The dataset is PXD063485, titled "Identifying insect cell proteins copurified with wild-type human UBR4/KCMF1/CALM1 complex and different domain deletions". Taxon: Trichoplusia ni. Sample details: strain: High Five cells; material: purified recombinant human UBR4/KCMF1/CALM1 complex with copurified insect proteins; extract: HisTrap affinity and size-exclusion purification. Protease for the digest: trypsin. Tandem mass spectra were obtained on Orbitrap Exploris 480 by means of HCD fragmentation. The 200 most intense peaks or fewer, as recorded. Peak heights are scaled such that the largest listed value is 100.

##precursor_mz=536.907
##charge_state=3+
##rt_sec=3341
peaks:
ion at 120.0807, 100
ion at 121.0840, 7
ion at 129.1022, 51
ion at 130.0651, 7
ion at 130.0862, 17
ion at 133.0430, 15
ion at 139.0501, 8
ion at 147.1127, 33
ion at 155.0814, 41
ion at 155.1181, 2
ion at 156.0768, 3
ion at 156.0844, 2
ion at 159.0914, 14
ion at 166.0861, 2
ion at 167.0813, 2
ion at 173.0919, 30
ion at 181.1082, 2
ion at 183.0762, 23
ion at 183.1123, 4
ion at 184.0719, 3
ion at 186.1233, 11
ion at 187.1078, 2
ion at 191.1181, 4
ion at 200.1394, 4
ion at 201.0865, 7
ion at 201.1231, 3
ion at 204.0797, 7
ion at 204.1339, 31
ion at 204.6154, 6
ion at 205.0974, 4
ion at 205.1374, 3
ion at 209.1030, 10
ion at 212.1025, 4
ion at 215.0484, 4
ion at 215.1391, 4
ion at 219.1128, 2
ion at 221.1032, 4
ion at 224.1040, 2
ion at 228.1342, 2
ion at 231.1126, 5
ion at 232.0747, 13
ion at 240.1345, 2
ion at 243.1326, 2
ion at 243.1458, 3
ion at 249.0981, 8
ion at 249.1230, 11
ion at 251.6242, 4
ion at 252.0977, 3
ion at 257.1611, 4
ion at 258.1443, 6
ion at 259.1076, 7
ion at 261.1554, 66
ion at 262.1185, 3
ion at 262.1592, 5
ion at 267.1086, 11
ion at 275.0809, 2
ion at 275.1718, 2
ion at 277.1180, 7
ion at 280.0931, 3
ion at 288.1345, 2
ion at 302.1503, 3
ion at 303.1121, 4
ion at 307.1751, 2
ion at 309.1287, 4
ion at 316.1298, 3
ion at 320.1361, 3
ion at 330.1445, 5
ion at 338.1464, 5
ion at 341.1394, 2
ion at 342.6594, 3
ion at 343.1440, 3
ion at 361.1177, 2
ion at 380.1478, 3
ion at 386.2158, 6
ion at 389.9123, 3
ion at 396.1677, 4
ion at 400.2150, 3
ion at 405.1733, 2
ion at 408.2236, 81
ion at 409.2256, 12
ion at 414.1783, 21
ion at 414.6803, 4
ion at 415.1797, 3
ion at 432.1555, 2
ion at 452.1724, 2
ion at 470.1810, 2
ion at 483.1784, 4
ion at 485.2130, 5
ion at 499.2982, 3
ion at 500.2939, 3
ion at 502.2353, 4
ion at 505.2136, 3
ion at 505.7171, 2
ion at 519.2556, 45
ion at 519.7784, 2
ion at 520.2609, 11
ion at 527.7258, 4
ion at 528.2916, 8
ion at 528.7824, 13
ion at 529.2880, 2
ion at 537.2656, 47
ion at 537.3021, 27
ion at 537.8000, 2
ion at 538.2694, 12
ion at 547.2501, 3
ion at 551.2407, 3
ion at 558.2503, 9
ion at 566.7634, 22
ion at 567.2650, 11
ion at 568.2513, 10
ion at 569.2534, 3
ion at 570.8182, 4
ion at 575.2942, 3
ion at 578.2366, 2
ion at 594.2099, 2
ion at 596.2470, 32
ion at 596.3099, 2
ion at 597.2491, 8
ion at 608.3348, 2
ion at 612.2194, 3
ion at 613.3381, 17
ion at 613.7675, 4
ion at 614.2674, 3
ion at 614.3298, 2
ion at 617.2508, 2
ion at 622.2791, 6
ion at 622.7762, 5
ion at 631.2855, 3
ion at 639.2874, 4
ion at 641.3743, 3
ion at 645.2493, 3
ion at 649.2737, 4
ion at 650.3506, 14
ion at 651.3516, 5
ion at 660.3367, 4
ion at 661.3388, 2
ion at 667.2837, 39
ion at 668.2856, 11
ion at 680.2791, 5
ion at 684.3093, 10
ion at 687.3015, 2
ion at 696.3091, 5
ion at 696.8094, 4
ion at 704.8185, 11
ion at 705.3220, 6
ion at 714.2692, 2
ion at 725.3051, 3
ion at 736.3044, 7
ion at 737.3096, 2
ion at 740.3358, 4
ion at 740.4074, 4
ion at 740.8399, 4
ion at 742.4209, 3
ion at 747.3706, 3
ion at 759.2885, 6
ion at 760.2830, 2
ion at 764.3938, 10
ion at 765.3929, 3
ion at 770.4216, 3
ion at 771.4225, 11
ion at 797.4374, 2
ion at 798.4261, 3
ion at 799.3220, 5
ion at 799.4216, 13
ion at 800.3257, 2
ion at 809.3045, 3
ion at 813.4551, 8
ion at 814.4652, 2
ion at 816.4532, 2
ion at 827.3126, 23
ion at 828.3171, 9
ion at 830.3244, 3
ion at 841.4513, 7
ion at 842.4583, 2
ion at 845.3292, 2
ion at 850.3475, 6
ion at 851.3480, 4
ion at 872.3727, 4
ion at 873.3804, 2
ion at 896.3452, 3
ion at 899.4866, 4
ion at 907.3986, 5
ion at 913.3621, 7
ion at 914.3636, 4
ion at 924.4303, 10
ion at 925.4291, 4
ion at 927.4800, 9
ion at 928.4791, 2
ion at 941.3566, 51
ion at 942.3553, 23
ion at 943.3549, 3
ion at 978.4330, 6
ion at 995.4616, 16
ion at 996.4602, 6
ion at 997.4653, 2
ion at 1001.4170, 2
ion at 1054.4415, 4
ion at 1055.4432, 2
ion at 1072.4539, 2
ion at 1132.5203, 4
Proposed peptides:
- EAFEHAC[+57.0215]NIEFGGK (prob. 99%)
PTMs: carbamidomethylation on C7
Share of listed intensity explained: 66%
Bonds covered: 13 of 13
Organism: Trichoplusia ni
Order not fixed by the main ion series: none
Marked peaks:
120.0807,immonium F
408.2236,y4
261.1554,y3
129.1022,y1-18
941.3566,b8-18
519.2556,y5-18
667.2837,b6-18
147.1127,y1
596.2470,b5-18
204.1339,y2
173.0919,a2
827.3126,b7-18
183.0762,b2-18
942.3553,b8-18 isotope
566.7634,y10^2
414.1783,internal FEH
130.0862,y1-17
995.4616,y9
133.0430,immonium C(cam)
650.3506,y6
232.0747,internal AC[+57.0215]
409.2256,y4 isotope
186.1233,y2-18
567.2650,y10^2 isotope
668.2856,b6-18 isotope
704.8185,y12^2
520.2609,y5-18 isotope
249.1230,internal FE-28
267.1086,internal EH
209.1030,internal HA
764.3938,y7
924.4303,y8
558.2503,y10-17^2
828.3171,b7-18 isotope
597.2491,b5-18 isotope
249.0981,internal EH-18
121.0840,immonium F isotope
201.0865,b2
277.1180,internal FE
259.1076,internal FE-18
204.0797,internal AC[+57.0215]-28
705.3220,y12^2 isotope
996.4602,y9 isotope
622.2791,y11-18^2
204.6154,y4^2
978.4330,y9-17
262.1592,y3 isotope
338.1464,internal EHA
907.3986,y8-17
622.7762,y11-18^2 isotope
651.3516,y6 isotope
485.2130,internal AFEH
330.1445,b3-18
696.3091,y12-17^2
483.1784,internal HAC[+57.0215]N
215.1391,internal IE-28
740.8399,y13^2 isotope
200.1394,internal NI-28
1054.4415,b9-18
527.7258,b9-18^2
925.4291,y8 isotope
740.3358,y13^2
396.1677,internal FEH-18
1132.5203,y10
191.1181,internal AF-28
205.0974,internal FG
696.8094,y12-17^2 isotope
765.3929,y7 isotope
631.2855,y11^2
747.3706,y7-17
262.1185,internal FGG
943.3549,b8-18 2nd isotope
320.1361,internal EHA-18
243.1458,y3-18
205.1374,y2 isotope
415.1797,internal FEH isotope
275.0809,internal C[+57.0215]N
187.1078,y2-17
1072.4539,b9
228.1342,internal NI
845.3292,b7
997.4653,y9 2nd isotope
243.1326,internal IE
1055.4432,b9-18 isotope
181.1082,internal HA-28
219.1128,internal AF